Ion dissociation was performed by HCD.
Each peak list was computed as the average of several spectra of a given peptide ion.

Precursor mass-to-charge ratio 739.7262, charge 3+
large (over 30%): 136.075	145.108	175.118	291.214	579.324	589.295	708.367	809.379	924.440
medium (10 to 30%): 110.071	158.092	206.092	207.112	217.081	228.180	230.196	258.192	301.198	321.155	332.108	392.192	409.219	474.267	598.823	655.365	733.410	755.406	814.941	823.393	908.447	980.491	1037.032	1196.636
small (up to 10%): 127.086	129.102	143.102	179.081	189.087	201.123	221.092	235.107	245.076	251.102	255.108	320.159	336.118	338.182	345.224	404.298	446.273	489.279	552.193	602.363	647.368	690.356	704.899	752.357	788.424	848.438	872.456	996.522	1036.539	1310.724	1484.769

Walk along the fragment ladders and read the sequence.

Precursor m/z = 739.7262, charge = 3+, neutral mass = 2216.157 Da.

Starting from water plus a proton (19.018), the y series reads from the C-terminus:
y1 175.118: +156.100 = R
y2 338.182: +163.064 = Y
y3 409.219: +71.037 = A
y5 579.324: +170.105 = possibly A + V, or G + L/I
y6 708.367: +129.043 = E
y7 823.393: +115.026 = D
y8 924.440: +101.047 = T
y9 1196.636: +272.196 = K(+144.10)
MH+ - last y ion: 1020.53 = a gap, not read here

b series read N-terminus first; origin at a proton (1.007):
b1 258.192: +257.185 = L/I with the terminal +144.10
b2 345.224: +87.032 = S
b3 474.267: +129.043 = E
b4 589.295: +115.028 = D
b5 752.357: +163.062 = Y
b6 809.379: +57.022 = G
b7 908.447: +99.068 = V

Across the two ladders, b 908.447 to the complement of y 1196.636: 113.09 = L/I

Combined: (itraq4)-LSEDYGVLK(itraq4)TDE[gap 170.105]AYR. These steps give only the mass of each gap. L is written for L/I.

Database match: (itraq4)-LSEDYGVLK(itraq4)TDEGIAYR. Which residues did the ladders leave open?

170.105 = GI (calculated 170.106)
Total: 2216.157 Da calculated, 2216.157 Da from the precursor.

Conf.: secure, 99%
Ion assignments:
136.08 → Y immonium
145.11 → tag ion
158.09 → y1-17
175.12 → y1
189.09 → internal SE-28
207.11 → internal AY-28
217.08 → internal SE
221.09 → internal YG
230.20 → a1
235.11 → internal AY
245.08 → internal ED
258.19 → b1
320.16 → internal YGV
321.16 → y2-17
332.11 → internal SED
336.12 → internal DYG
338.18 → y2
345.22 → b2
392.19 → y3-17
409.22 → y3
446.27 → a3
474.27 → b3
489.28 → internal K(itraq4)TD
579.32 → y5
589.30 → b4
598.82 → y9^2
602.36 → internal LK(itraq4)TD
647.37 → b9^2
655.37 → y10^2
690.36 → y6-18
704.90 → y11^2
708.37 → y6
733.41 → y12^2
752.36 → b5
755.41 → b11^2
809.38 → b6
814.94 → y13^2
823.39 → y7
848.44 → b13^2
872.46 → y14^2
908.45 → b7
924.44 → y8
980.49 → y16^2
1196.64 → y9